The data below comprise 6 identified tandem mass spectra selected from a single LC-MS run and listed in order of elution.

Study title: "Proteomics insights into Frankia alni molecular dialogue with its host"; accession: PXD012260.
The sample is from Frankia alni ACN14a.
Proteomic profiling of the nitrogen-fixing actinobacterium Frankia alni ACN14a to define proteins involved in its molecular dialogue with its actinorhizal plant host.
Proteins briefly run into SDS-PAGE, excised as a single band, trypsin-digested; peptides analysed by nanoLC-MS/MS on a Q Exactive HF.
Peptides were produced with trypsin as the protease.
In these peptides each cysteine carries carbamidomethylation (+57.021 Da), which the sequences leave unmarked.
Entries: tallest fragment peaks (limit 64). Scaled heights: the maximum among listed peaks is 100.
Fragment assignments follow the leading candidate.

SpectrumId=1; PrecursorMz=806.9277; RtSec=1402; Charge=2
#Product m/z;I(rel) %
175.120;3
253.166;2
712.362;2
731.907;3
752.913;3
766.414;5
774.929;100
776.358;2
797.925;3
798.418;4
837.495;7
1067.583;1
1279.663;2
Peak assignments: 175.120 is y1 +R | 837.495 is y7 | 1067.583 is y9 +TE | 776.358 is b6 | 1279.663 is y11-CH4SO | 253.166 is b2-NH3 | 712.362 is b6-CH4SO | 774.929 is parent-CH4SO(2+) | 797.925 is parent-H2O(2+) | 798.418 is parent-NH3(2+)
Top hit: LRM(+15.99)ETEPHLLTTR - 90%
Cleavages seen: 3 of 12; Precursor neutral mass: 1611.841 Da

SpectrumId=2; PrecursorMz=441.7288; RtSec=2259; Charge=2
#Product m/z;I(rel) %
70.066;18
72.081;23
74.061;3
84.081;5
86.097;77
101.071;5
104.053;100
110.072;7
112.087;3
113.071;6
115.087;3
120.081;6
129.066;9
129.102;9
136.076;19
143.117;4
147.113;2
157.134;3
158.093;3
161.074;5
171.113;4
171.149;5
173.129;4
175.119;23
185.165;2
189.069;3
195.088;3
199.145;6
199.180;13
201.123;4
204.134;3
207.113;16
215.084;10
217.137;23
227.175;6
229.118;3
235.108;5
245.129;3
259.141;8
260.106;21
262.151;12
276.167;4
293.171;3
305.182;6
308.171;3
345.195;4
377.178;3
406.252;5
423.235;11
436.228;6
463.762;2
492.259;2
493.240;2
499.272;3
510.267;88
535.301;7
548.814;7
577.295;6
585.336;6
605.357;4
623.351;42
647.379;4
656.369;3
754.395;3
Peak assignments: 175.119 is y1 +R | 276.167 is y2 +T | 423.235 is y3 +F | 510.267 is y4 +S | 623.351 is y5 +I | 754.395 is y6 +M | 129.066 is b2 +AG | 260.106 is b3 +M | 158.093 is y1-NH3 | 259.141 is y2-NH3 | 492.259 is y4-H2O | 493.240 is y4-NH3 | 101.071 is a2 | 161.074 is GM-CO internal | 173.129 is IS-CO internal | 189.069 is GM internal | 201.123 is IS internal | 207.113 is SF-CO internal | 235.108 is SF internal | 74.061 is T immonium | 86.097 is L/I immonium | 104.053 is M immonium | 112.087 is R-NH3 immonium | 120.081 is F immonium
Top hit: AGMISFTR - 99%
Cleavages seen: 6 of 7; Precursor neutral mass: 881.443 Da

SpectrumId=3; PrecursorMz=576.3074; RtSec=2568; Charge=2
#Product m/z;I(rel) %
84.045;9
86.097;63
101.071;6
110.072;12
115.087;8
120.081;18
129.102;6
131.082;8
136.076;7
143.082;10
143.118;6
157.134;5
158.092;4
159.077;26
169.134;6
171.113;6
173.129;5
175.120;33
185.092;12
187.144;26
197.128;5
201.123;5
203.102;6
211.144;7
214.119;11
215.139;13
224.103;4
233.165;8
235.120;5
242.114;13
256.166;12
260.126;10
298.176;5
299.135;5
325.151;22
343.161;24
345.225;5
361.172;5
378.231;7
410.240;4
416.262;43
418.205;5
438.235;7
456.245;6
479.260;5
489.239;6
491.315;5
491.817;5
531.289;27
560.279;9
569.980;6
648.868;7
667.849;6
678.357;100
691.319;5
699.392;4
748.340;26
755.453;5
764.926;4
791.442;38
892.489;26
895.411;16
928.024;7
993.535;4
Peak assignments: 175.120 is y1 +R | 345.225 is y3 +AV | 416.262 is y4 +A | 531.289 is y5 +D | 678.357 is y6 +F | 791.442 is y7 +I | 892.489 is y8 +T | 993.535 is y9 +T | 159.077 is b2 +TG | 260.126 is b3 +T | 361.172 is b4 +T | 158.092 is y1-NH3 | 438.235 is y8-NH3(2+) | 242.114 is b3-H2O | 343.161 is b4-H2O | 456.245 is b5-H2O | 131.082 is a2 | 143.118 is AV-CO internal | 171.113 is AV internal | 185.092 is TT-H2O internal | 187.144 is TI-CO internal | 197.128 is TI-H2O internal | 203.102 is TT internal | 215.139 is TI internal | 86.097 is L/I immonium | 120.081 is F immonium
Top hit: TGTTIFDAAVR - 99%
Cleavages seen: 8 of 10; Precursor neutral mass: 1150.600 Da
Looks chimeric with: AALFGMAAGGER [z=2] - 143.082 is b2 | 256.166 is b3 | 418.205 is y4 | 489.239 is y5 | 560.279 is y6 | 691.319 is y7 | 748.340 is y8 | 895.411 is y9

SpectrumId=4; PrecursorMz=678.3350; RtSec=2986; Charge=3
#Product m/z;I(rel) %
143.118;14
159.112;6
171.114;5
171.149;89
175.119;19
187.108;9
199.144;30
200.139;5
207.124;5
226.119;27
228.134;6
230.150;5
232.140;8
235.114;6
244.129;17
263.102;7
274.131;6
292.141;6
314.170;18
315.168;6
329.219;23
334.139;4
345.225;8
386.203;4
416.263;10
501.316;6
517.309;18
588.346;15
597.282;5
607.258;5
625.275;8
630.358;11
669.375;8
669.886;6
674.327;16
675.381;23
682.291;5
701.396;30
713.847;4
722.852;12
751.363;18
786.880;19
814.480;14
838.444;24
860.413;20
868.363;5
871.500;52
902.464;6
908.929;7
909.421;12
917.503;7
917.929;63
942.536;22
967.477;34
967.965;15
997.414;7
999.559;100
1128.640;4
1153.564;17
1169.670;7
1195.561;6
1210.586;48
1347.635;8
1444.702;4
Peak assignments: 175.119 is y1 +R | 232.140 is y2 +G | 345.225 is y3 +L | 416.263 is y4 +A | 517.309 is y5 +T | 588.346 is y6 +A | 675.381 is y7 +S | 838.444 is y8 +Y | 967.477 is y9 +E | 1153.564 is y10 +W | 1210.586 is y11 +G | 1347.635 is y12 +H | 674.327 is y12(2+) | 1444.702 is y13 +P | 722.852 is y13(2+) | 751.363 is y14(2+) +G | 786.880 is y15(2+) +A | 860.413 is y16(2+) +F | 917.929 is y17(2+) +D | 199.144 is b2 +VV | 314.170 is b3 +D | 1195.561 is b11 | 597.282 is y11-NH3(2+) | 713.847 is y13-H2O(2+) | 908.929 is y17-H2O(2+) | 909.421 is y17-NH3(2+) | 171.149 is a2 | 143.118 is LG-CO internal | 171.114 is LG internal | 226.119 is AGP internal | 244.129 is ATA internal | 263.102 is DF internal | 292.141 is GPH internal | 334.139 is DFA internal
Top hit: VVDFAGPHGWEYSATALGR - 99%
Cleavages seen: 17 of 18; Precursor neutral mass: 2031.983 Da

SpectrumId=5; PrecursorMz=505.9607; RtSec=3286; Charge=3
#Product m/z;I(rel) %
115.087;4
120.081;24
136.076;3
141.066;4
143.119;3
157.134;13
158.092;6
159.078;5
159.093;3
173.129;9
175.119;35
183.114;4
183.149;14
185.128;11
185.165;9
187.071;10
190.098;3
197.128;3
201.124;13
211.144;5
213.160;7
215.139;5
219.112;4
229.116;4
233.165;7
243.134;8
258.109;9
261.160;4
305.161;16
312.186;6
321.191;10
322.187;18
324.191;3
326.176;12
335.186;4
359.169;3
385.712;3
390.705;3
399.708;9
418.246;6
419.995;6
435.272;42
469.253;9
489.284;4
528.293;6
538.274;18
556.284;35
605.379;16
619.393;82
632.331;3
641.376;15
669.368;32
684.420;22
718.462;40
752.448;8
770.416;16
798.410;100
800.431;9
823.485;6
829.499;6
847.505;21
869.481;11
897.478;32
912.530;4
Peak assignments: 175.119 is y1 +R | 322.187 is y2 +F | 435.272 is y3 +L | 619.393 is y5 +LA | 718.462 is y6 +V | 847.505 is y7 +E | 469.253 is b5 | 556.284 is b6 +S | 669.368 is b7 +L | 335.186 is b7(2+) | 798.410 is b8 +E | 399.708 is b8(2+) | 897.478 is b9 +V | 158.092 is y1-NH3 | 305.161 is y2-NH3 | 418.246 is y3-NH3 | 489.284 is y4-NH3 | 829.499 is y7-H2O | 538.274 is b6-H2O | 390.705 is b8-H2O(2+) | 641.376 is a7 | 770.416 is a8 | 869.481 is a9 | 141.066 is AS-H2O internal | 157.134 is LA-CO internal | 159.078 is AS internal | 173.129 is SL-CO internal | 183.114 is SL-H2O internal | 185.128 is LA internal | 185.165 is VL-CO internal | 201.124 is SL internal | 213.160 is VL internal | 215.139 is LE-CO internal | 229.116 is EV internal | 233.165 is LF-CO internal | 243.134 is LE internal | 261.160 is LF internal | 120.081 is F immonium
Top hit: SRGPASLEVLALFR - 99%
Cleavages seen: 8 of 13; Precursor neutral mass: 1514.860 Da

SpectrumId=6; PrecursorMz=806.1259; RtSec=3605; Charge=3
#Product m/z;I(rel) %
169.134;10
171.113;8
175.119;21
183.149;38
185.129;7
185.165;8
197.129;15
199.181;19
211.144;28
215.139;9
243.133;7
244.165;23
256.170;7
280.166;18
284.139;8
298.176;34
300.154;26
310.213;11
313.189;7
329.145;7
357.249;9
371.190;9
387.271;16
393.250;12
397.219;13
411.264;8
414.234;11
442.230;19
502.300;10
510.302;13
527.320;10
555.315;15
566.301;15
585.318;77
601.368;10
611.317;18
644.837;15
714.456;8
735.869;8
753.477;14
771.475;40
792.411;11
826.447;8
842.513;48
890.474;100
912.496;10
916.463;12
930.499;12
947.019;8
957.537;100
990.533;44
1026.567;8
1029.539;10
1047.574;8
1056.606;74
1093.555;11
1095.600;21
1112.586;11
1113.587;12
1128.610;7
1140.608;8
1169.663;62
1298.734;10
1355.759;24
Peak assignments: 175.119 is y1 +R | 280.166 is y4(2+) +EVR | 585.318 is y10(2+) | 735.869 is y12(2+) +WD | 792.411 is y13(2+) +L | 890.474 is y15(2+) +PV | 947.019 is y16(2+) +L | 990.533 is y17(2+) +S | 1095.600 is y19(2+) +PI | 199.181 is a2 | 298.176 is PIS internal | 310.213 is LPV internal | 411.264 is IPIS internal | 611.317 is PVLWD internal
Top hit: LIPISLPVLWDPELAAEEVRR - 90%
Cleavages seen: 9 of 20; Precursor neutral mass: 2415.356 Da